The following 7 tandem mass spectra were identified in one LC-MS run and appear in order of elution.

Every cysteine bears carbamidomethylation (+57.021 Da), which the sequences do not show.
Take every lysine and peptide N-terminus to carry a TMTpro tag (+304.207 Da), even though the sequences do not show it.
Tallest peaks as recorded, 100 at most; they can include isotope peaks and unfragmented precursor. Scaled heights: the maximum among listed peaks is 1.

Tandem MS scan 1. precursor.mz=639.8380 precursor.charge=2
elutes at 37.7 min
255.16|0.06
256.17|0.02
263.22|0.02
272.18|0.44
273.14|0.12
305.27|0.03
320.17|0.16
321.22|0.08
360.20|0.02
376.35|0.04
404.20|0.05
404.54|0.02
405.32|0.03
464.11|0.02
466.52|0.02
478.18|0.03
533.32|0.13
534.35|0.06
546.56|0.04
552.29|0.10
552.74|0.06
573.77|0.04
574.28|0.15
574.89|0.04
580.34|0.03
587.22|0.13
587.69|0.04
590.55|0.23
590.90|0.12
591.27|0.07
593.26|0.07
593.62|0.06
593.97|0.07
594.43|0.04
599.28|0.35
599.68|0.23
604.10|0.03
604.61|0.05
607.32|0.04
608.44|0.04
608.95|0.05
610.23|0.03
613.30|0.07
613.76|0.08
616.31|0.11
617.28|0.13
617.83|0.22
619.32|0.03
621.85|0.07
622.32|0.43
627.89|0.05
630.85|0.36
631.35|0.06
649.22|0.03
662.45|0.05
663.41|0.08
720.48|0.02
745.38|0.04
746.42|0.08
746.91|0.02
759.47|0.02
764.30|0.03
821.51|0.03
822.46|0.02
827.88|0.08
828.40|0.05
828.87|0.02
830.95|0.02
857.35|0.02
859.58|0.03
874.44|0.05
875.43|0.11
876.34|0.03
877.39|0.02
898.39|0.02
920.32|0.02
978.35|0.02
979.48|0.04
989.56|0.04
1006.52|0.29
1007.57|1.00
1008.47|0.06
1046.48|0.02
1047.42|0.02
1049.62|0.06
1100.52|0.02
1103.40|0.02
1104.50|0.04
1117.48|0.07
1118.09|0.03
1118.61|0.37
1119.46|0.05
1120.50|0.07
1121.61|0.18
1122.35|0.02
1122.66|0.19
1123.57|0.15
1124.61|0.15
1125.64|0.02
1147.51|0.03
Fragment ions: 272.18 (y2), 599.28 (y6-NH3), 1006.52 (b7), 533.32 (b2), 616.31 (y6), 534.35 (b2 isotope), 255.16 (y2-NH3), 662.45 (b3), 404.20 (b1), 874.44 (y8), 745.38 (y7), 376.35 (a1), 859.58 (b6-H2O)
Candidates:
#1 VEEGTGEPR with an M+1 precursor: high
Backbone bonds with an ion: 4 of 8 | Organism: Streptomyces formicae | Order not fixed by the main ion series: G4-E7, P8-R9

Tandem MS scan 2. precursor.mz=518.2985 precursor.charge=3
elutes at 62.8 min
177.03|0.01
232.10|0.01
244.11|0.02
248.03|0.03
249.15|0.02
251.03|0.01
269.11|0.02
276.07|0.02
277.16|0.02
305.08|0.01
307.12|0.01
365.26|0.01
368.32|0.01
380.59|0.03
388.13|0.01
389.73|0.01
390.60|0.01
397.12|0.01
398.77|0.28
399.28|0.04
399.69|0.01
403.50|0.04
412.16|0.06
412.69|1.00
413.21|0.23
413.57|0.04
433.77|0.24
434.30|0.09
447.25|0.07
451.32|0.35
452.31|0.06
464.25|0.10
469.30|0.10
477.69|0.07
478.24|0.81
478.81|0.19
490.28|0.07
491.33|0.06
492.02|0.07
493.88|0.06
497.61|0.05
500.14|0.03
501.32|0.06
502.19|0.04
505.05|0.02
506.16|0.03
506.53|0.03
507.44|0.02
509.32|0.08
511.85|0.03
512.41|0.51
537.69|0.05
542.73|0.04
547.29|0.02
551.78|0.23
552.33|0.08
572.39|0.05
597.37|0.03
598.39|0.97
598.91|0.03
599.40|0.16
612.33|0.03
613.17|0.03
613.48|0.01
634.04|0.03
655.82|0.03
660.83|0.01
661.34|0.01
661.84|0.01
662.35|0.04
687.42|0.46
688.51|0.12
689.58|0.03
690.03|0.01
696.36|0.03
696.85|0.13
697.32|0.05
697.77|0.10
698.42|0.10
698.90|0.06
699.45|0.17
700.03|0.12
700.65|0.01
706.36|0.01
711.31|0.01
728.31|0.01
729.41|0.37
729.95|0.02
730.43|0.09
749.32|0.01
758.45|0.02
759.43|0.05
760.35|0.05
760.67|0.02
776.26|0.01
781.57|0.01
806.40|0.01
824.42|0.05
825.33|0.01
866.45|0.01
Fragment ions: 412.69 (b5++), 598.39 (y2), 478.24 (b6++), 512.41 (prec-H2O+++), 687.42 (b4), 729.41 (y3), 451.32 (y1), 433.77 (y4++), 551.78 (b7++), 688.51 (b4 isotope), 469.30 (b6-H2O++), 501.32 (b2), 452.31 (y1 isotope), 824.42 (b5), 572.39 (b3), 825.33 (b5 isotope)
Candidates:
#1 PVADHMFK: high
Error: +0.5 ppm | Backbone bonds with an ion: 6 of 7 | Order not fixed by the main ion series: P1-V2

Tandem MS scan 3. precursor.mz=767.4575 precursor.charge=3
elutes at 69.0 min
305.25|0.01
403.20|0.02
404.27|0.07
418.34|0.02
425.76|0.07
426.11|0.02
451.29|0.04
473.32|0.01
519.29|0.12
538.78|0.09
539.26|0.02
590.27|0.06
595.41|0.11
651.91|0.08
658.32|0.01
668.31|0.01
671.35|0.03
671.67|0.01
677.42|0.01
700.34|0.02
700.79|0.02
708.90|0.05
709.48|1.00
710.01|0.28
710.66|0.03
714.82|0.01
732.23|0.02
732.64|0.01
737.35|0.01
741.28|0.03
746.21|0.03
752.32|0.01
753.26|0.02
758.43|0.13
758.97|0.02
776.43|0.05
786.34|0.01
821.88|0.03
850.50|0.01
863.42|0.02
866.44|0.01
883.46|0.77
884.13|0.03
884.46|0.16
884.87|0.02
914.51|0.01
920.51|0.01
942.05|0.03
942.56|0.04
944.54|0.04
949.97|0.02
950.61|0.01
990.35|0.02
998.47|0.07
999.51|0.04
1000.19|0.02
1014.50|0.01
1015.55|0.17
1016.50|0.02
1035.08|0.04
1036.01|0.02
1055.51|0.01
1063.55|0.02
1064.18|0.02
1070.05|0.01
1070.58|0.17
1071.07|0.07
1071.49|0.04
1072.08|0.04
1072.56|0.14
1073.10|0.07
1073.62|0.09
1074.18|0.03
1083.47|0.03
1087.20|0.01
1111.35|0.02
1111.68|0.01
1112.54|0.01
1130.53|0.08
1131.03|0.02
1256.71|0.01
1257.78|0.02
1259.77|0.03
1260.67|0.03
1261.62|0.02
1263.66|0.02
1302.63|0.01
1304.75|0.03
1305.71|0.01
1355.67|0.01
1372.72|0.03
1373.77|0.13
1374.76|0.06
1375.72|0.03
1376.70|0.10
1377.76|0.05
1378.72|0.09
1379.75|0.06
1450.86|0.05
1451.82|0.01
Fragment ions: 709.48 (b7++), 883.46 (y8), 758.43 (b8++), 595.41 (b5++), 538.78 (b4++), 651.91 (b6++), 425.76 (b2++), 998.47 (y9), 1450.86 (y13), 942.05 (y14++), 1063.55 (b14++), 1451.82 (y13 isotope)
Candidates:
#1 LKPEILDPQGQAVQR: high
Error: -0.1 ppm | Backbone bonds with an ion: 8 of 14 | Organism: Streptomyces formicae | Order not fixed by the main ion series: P3-E4, Q9-Q14

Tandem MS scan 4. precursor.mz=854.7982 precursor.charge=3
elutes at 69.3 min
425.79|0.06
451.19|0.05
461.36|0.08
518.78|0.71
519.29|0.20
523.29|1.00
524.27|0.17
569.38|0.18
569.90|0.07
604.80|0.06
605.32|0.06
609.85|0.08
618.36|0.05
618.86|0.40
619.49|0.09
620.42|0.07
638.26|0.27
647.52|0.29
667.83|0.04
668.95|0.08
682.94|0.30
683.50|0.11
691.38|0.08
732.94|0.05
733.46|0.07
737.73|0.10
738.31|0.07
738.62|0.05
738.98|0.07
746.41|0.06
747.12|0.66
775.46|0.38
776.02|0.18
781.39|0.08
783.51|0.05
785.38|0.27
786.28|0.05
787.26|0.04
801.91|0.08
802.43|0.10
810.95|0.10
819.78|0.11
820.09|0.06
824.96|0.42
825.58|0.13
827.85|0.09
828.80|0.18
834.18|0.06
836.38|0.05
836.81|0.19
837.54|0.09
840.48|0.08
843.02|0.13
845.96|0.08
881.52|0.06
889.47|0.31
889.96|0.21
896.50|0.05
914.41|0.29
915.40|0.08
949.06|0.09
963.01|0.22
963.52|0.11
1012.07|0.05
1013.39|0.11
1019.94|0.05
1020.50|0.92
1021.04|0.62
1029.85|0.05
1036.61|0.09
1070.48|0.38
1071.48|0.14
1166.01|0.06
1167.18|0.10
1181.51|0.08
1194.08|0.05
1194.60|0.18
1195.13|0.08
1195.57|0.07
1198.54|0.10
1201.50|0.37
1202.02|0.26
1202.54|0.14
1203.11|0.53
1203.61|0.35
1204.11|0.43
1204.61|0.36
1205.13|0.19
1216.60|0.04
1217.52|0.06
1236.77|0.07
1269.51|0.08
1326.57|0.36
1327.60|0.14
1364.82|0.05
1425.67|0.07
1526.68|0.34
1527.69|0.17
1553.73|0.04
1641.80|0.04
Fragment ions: 523.29 (y5), 1020.50 (b14++), 518.78 (b4++), 747.12 (b9++), 824.96 (b11++), 618.86 (b6++), 1070.48 (y10), 775.46 (b10++), 1326.57 (y13), 1526.68 (y15), 889.47 (b12++), 682.94 (b8++), 647.52 (b7++), 914.41 (y8), 638.26 (y6), 785.38 (y7), 963.01 (b13++), 569.38 (b5++), 1194.60 (b18++), 524.27 (y5 isotope), 1527.69 (y15 isotope), 1071.48 (y10 isotope), 1327.60 (y13 isotope), 1013.39 (y9), 1198.54 (y11), 1036.61 (b4), 1269.51 (y12), 1181.51 (y11-NH3), 461.36 (b3++), 915.40 (y8 isotope), 1236.77 (b6), 1425.67 (y14), 425.79 (b2++), 1364.82 (b8), 786.28 (y7 isotope), 1641.80 (y16)
Candidates:
#1 KLADTVGAQGVEFN[+0.9840]GAYGR: high
Error: -0.3 ppm | Backbone bonds with an ion: 14 of 18 | Organism: Streptomyces formicae | Order not fixed by the main ion series: K1-L2, G15-G18

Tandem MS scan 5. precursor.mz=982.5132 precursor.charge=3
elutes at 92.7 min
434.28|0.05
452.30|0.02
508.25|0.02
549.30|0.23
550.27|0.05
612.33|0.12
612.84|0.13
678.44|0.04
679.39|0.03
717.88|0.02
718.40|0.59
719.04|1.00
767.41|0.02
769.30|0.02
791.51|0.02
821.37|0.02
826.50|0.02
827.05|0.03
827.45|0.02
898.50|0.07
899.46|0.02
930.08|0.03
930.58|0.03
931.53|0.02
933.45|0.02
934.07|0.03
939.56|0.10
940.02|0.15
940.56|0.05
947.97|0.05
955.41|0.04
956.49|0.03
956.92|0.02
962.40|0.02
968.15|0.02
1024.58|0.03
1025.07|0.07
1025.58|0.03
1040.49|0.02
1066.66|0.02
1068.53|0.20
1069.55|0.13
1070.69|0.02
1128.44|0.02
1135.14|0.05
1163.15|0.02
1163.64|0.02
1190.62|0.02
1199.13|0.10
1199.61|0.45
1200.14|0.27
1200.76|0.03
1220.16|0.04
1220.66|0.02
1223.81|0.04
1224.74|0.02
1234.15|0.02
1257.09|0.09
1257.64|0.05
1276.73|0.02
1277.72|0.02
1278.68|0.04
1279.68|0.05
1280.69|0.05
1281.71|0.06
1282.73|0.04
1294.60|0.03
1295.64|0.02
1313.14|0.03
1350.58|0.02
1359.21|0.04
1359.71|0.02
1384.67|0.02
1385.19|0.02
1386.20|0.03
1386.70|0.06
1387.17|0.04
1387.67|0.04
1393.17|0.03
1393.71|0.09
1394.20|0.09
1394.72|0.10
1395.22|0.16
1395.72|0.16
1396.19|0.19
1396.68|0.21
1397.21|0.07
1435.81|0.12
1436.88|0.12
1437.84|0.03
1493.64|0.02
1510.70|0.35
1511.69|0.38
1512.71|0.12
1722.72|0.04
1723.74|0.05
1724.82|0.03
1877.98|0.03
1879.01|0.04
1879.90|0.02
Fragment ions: 718.40 (y9++), 1199.61 (y18++), 1511.69 (b11 isotope), 1510.70 (b11), 549.30 (b2), 1068.53 (b7), 1395.72 (b10), 612.84 (y7++), 1069.55 (b7 isotope), 1436.88 (y9 isotope), 1435.81 (y9), 939.56 (y13++), 1257.09 (y19++), 898.50 (b5), 550.27 (b2 isotope), 434.28 (b1), 1723.74 (b13 isotope), 955.41 (b6), 1223.81 (y7), 678.44 (y5), 1722.72 (b13), 1386.20 (b19++), 1294.60 (b9), 1877.98 (y13), 956.49 (b6 isotope), 1024.58 (y15++), 1224.74 (y7 isotope), 826.50 (y11++), 1040.49 (a7), 1295.64 (b9 isotope), 1493.64 (b11-NH3), 899.46 (b5 isotope), 508.25 (y3), 791.51 (y6)
Candidates:
#1 EN[+0.9840]GYEGLPETDPDKLGIWFR: high
Error: +2.5 ppm | Backbone bonds with an ion: 13 of 19 | Organism: Streptomyces formicae | Order not fixed by the main ion series: G3-E5, P8-E9, P12-D13, G16-I17, W18-F19

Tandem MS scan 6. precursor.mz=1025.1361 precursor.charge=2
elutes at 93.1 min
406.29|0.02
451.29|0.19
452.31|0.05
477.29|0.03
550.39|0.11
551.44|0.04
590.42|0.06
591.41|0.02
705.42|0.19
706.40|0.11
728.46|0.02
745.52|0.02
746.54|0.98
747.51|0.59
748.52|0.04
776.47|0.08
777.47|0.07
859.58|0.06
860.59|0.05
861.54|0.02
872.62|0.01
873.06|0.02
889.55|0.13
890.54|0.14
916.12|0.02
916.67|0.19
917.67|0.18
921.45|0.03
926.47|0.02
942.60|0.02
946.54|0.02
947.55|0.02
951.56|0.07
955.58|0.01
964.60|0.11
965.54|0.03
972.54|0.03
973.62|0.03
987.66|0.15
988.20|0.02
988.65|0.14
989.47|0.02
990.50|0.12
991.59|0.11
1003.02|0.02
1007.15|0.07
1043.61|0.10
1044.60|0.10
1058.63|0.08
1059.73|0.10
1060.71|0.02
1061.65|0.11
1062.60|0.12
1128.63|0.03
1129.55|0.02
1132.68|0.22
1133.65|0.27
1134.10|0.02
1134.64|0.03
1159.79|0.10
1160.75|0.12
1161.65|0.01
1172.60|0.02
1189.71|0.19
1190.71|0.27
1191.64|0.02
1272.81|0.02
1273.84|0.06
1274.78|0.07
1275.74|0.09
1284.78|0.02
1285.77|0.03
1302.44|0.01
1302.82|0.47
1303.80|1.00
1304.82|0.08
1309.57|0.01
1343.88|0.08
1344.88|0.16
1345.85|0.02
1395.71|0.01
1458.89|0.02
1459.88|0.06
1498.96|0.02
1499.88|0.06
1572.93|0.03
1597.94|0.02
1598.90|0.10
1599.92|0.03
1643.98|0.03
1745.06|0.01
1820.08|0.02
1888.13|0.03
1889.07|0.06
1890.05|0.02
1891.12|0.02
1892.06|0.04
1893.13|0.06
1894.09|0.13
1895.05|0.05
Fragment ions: 746.54 (y4), 747.51 (y4 isotope), 1302.82 (b11), 1132.68 (b9), 705.42 (b4), 916.67 (y6), 1189.71 (b10), 451.29 (y1), 987.66 (y7), 889.55 (b6), 990.50 (b7), 706.40 (b4 isotope), 1061.65 (b8), 550.39 (y2), 1159.79 (y9), 1044.60 (b8-NH3), 1043.61 (b8-H2O), 776.47 (b5), 1343.88 (y11), 1058.63 (y8), 1274.78 (a11), 859.58 (y5), 590.42 (b3), 452.31 (y1 isotope), 551.44 (y2 isotope), 972.54 (b7-H2O), 1285.77 (b11-NH3), 477.29 (b2), 728.46 (y4-H2O), 1272.81 (y10), 1458.89 (y12), 1498.96 (b13), 1597.94 (b14), 1284.78 (b11-H2O), 591.41 (b3 isotope), 406.29 (b1)
Candidates:
#1 TALDALTAAGIPVVK with an M+1 precursor: high
Backbone bonds with an ion: 13 of 14 | Organism: Streptomyces formicae | Order not fixed by the main ion series: P12-V13

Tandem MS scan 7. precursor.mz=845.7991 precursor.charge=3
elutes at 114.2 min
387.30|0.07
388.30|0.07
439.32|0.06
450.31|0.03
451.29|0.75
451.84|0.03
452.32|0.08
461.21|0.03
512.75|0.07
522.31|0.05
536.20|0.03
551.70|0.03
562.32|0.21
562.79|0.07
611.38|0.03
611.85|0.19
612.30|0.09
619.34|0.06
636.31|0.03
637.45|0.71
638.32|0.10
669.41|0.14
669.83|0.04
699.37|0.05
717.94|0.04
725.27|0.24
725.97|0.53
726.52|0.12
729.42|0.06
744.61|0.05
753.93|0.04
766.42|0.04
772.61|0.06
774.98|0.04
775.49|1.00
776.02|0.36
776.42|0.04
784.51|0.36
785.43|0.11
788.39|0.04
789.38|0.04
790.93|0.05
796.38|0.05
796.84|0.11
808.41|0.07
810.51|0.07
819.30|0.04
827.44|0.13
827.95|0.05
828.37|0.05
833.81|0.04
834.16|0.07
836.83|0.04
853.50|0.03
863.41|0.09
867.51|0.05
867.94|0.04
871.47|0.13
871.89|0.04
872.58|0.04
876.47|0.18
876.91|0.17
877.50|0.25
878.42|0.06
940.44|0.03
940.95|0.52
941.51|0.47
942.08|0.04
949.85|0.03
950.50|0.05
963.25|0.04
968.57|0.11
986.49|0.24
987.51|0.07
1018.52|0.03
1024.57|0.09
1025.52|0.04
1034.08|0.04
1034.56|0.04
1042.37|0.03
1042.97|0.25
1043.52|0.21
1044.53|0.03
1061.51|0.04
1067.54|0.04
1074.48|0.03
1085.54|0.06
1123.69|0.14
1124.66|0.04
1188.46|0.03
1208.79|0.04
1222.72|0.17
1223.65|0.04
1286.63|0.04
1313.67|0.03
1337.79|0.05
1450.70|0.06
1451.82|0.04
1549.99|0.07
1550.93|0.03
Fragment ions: 775.49 (b12++), 451.29 (y1), 637.45 (y3), 725.97 (b11++), 940.95 (b15-H2O++), 784.51 (y4), 1042.97 (b17++), 877.50 (b6), 986.49 (y6), 562.32 (b8++), 611.85 (b9++), 876.47 (b14++), 1222.72 (b9), 1123.69 (b8), 669.41 (b10++), 871.47 (y5), 785.43 (y4 isotope), 968.57 (y6-H2O), 638.32 (y3 isotope), 1024.57 (b7), 1549.99 (b12), 987.51 (y6 isotope), 878.42 (b6 isotope), 619.34 (y3-H2O), 1085.54 (y7), 522.31 (y2), 1337.79 (b10), 1223.65 (b9 isotope), 1067.54 (y7-H2O), 1025.52 (b7 isotope), 1124.66 (b8 isotope), 853.50 (y5-H2O), 1313.67 (y9), 1550.93 (b12 isotope)
Candidates:
#1 GSDTLVFVVDLVDSFN[+0.9840]AK: high
Error: -0.4 ppm | Backbone bonds with an ion: 12 of 17 | Organism: Streptomyces formicae | Order not fixed by the main ion series: G1-V6

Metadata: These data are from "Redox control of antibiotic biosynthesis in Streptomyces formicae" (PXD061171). Organism: Streptomyces formicae. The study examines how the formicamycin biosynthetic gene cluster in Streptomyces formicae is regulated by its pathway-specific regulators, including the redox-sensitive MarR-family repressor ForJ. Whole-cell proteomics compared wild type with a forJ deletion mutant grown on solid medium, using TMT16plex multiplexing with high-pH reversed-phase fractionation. Proteins were subjected to digestion with trypsin. Mass spectrometer Orbitrap Eclipse, fragmentation CID. The fragment scans are low resolution (about ±0.5 m/z).